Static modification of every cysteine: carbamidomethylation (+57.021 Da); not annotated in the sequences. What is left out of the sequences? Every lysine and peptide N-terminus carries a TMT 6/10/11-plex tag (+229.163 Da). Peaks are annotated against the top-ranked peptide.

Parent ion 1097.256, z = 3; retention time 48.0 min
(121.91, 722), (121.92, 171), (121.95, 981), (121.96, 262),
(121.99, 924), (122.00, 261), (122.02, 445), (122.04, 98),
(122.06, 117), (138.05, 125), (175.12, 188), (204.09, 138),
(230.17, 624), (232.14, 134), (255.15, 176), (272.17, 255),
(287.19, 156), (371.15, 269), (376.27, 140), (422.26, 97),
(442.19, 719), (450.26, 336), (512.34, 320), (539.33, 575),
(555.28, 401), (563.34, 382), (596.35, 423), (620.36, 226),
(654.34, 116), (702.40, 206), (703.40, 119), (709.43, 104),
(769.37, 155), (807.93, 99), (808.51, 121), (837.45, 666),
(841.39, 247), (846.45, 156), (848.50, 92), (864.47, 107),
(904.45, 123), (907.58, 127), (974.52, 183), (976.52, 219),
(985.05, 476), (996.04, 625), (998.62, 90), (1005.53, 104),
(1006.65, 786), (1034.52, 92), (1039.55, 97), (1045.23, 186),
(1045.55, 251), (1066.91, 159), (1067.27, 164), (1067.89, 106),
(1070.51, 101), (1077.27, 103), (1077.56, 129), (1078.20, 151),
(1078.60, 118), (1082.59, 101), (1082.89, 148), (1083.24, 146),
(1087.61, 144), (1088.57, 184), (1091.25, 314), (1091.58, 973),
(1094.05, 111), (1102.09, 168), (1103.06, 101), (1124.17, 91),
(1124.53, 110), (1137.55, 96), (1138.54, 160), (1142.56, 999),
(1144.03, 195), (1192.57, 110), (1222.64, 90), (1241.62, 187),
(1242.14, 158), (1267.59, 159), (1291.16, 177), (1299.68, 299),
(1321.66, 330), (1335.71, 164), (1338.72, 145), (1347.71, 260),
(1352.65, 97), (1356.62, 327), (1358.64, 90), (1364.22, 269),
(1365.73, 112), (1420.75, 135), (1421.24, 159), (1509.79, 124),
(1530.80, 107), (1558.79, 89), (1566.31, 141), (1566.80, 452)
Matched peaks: y1 at 175.12, y2 at 272.17, y6 at 596.35, y7 at 709.43, y8 at 808.51, y9 at 907.58, y10 at 1006.65, y13 at 1338.72, y14^2 at 848.50, y16^2 at 985.05, y18^2 at 1102.09, y20^2 at 1222.64, y22^2 at 1335.71, y23^2 at 1364.22, y24^2 at 1420.75, b1 at 287.19, b2 at 450.26, b3 at 563.34, b4 at 620.36, b6 at 846.45, b7 at 974.52, b8 at 1087.61, b10 at 1321.66, b13^2 at 976.52, b16^2 at 1142.56, b18^2 at 1241.62, b19^2 at 1291.16, b20^2 at 1347.71, b24^2 at 1509.79, y2-17 at 255.15, b14-18^2 at 996.04, a2 at 422.26, precursor-18^3 at 1091.25, precursor-17^3 at 1091.58, intact tag at 230.17
What it could be: {"GYLGPEQLPDCLKGCDVVVIPAGVPR and a sodium ion in place of a proton (+21.982 Da), position not fixed by the fragments": "probable"}
Observed mass: 3288.746 Da

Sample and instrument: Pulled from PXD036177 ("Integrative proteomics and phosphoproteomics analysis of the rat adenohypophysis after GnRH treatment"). Sample origin: Rattus norvegicus. Sample conditions: material: adenohypophysis; multiplexed conditions: negative control and GnRH (gonadorelin) treated. Protease for the digest: trypsin. MS2 spectra: HCD, acquired on Q Exactive HF.